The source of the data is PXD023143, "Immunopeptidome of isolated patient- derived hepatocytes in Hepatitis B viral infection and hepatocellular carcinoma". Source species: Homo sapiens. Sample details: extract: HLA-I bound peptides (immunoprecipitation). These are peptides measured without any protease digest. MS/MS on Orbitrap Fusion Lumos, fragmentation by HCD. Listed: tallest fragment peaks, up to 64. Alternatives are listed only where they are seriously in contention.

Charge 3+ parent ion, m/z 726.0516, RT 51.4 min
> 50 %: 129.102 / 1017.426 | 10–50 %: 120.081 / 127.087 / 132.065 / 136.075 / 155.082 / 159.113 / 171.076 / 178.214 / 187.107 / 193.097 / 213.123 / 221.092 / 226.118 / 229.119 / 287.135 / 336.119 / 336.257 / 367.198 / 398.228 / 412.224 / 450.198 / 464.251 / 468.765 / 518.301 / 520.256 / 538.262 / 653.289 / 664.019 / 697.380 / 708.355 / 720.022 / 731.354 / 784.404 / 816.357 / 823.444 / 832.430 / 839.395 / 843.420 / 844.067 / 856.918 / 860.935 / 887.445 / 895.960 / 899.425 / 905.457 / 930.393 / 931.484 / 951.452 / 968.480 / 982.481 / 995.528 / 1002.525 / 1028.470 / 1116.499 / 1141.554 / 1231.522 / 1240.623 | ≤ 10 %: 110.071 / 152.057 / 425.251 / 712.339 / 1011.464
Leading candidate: SVKAQTAHIVLEDGTKMKGY
Probability correct: 99%
Other possibilities: -
Error: -1.3 ppm
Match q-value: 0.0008
Protein match: Carbamoyl-phosphate synthase [ammonia], mitochondrial (CPS1, P31327)
Stretches of unproven order: S1-V2, Q5-H8, G14-M17, K18-Y20
Peak assignments:
- imm. H, 110.07
- imm. Y, 136.08
- a2, 159.11
- b2, 187.11
- y2-H2O, 221.09
- y3, 367.20
- b8++, 412.22
- b9++, 468.77
- b10++, 518.30
- y18+++, 664.02
- y7, 784.40
- b8, 823.44
- y16-NH3++, 887.45
- y16++, 895.96
- y8, 899.43
- y17++, 931.48
- y18++, 995.53
- y9, 1028.47
- y10, 1141.55
- y11, 1240.62